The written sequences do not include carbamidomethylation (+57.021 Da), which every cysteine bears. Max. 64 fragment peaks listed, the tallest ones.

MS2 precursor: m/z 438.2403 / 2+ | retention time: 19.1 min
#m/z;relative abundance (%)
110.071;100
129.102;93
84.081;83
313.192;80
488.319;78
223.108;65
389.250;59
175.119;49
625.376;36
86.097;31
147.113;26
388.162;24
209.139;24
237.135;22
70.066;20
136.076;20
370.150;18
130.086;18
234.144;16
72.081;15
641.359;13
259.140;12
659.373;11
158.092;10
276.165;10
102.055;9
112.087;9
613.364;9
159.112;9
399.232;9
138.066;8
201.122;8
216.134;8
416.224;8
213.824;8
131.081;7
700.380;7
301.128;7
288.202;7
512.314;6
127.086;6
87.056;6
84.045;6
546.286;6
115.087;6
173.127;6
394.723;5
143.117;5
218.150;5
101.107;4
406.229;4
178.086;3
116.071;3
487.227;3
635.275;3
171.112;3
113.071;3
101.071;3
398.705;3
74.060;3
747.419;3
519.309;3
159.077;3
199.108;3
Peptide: SYHVITR (0.99)
Modified residues: none
Molecular formula: C39H62N12O11
Calculated mass: 874.4661 Da
Mass error: -0.1 ppm
Share of listed intensity explained: 59%
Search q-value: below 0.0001
Observed mass: 874.466 Da
Stretches of unproven order: none
Peak annotations: 110.071 = imm. H, 313.192 = y5^2+, 488.319 = y4, 223.108 = a2, 389.250 = y3, 175.119 = y1, 625.376 = y5, 86.097 = imm. L/I, 388.162 = b3, 209.139 = internal-HV-CO, 237.135 = internal-HV, 136.076 = imm. Y, 370.150 = b3-H2O, 72.081 = imm. V, 259.140 = y2-NH3, 158.092 = y1-NH3, 276.165 = y2, 112.087 = imm. R-NH3, 301.128 = internal-YH, 394.723 = y6^2+, 487.227 = b4, 74.060 = imm. T

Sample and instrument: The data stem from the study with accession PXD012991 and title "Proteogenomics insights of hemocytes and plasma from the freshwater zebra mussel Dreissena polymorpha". Sample from Dreissena polymorpha. Protease used: trypsin. MS/MS acquired on Q Exactive.